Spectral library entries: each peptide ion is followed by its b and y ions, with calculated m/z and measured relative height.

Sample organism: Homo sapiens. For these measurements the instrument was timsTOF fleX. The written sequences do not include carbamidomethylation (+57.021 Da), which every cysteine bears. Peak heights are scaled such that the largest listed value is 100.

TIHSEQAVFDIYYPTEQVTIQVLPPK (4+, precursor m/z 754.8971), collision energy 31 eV
341.218	47	y3
454.302	72	y4
564.770	18	b10^2+
568.273	24	b5
621.312	100	b11^2+
676.893	86	y12^2+
681.429	45	y6
702.843	58	b12^2+
725.419	72	y13^2+
806.951	40	y14^2+
866.437	56	b8
888.483	67	y15^2+
895.561	44	y8
994.630	36	y9
1241.616	44	b11
1435.734	67	b25^2+

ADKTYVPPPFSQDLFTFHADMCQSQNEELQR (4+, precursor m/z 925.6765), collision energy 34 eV
303.178	5	y2
388.203	24	b7^2+
436.729	37	b8^2+
458.728	22	y7^2+
502.244	38	y8^2+
545.304	33	y4
558.790	33	b10^2+
566.273	33	y9^2+
579.277	10	b5
602.306	55	b11^2+
646.288	41	y10^2+
674.347	22	y5
678.346	100	b6
711.809	27	y11^2+
723.849	36	b13^2+
775.398	27	b7
780.391	38	b14^2+
788.390	78	y6
853.925	48	b15^2+
872.451	11	b8
904.449	29	b16^2+
916.448	15	y7
946.904	26	y15^2+
1003.480	32	y8
1046.512	33	b18^2+
1070.962	28	y17^2+
1082.031	22	b19^2+
1116.572	21	b10
1127.504	20	y18^2+
1131.539	32	y9
1185.018	26	y19^2+
1203.604	32	b11
1205.065	44	b21^2+
1249.047	28	y20^2+
1285.080	44	b22^2+
1292.563	52	y21^2+
1349.109	19	b23^2+
1366.097	41	y22^2+
1392.625	38	b24^2+
1414.624	11	y23^2+
1463.150	38	y24^2+
1511.677	25	y25^2+

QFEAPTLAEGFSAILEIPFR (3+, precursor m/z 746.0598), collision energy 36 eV
276.134	53	b2
405.177	42	b3
419.240	44	y3
444.271	67	y7^2+
476.214	27	b4
479.790	56	y8^2+
532.324	58	y4
661.367	52	y5
674.314	31	b6
774.451	100	y6
787.398	46	b7
832.456	32	y15^2+
858.436	57	b8
887.535	25	y7
958.572	43	y8
987.478	34	b9
1044.500	24	b10
1045.604	41	y9
1191.568	38	b11
1192.672	46	y10
1249.694	23	y11
1349.637	18	b13
1378.737	40	y12

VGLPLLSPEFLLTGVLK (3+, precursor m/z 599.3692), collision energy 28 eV
367.234	78	b4
416.287	66	y4
445.789	77	y8^2+
480.318	64	b5
510.310	36	y9^2+
517.334	85	y5
558.837	58	y10^2+
593.402	45	b6
602.353	50	y11^2+
630.419	85	y6
680.434	74	b7
743.503	100	y7
763.963	51	y14^2+
890.571	47	y8
906.529	9	b9
1019.614	25	y9
1053.598	39	b10
1116.666	31	y10
1166.682	28	b11
1203.698	39	y11
1316.782	59	y12